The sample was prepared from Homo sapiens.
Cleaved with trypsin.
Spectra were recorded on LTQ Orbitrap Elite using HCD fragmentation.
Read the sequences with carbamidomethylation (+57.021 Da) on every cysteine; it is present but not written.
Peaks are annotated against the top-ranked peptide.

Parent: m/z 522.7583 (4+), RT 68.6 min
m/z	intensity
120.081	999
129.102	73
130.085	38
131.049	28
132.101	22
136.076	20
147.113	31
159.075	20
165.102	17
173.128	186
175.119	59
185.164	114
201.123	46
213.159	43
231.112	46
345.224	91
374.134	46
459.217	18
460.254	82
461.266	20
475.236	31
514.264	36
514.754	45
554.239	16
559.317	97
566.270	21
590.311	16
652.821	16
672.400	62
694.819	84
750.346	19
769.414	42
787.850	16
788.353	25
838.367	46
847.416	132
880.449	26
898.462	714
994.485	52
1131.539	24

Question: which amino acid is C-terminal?
Arginine, written R.

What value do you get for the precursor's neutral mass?
2087.004 Da, found by subtracting 1.00728 from the m/z and multiplying the difference by 4.

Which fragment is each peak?
120.081 is imm(F); 136.076 is imm(Y); 159.075 is internal-TG; 173.128 is internal-TV-CO; 175.119 is y1; 185.164 is a2; 201.123 is internal-TV; 213.159 is b2; 475.236 is y3; 566.270 is y8++; 694.819 is y10++; 750.346 is y11-H2O++; 787.850 is y12++; 788.353 is y12++ 13C; 838.367 is y13++; 847.416 is y6; 994.485 is y7; 1131.539 is y8

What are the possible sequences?
1. VLTVTGEPCHFPFQYHR (confidence 99%)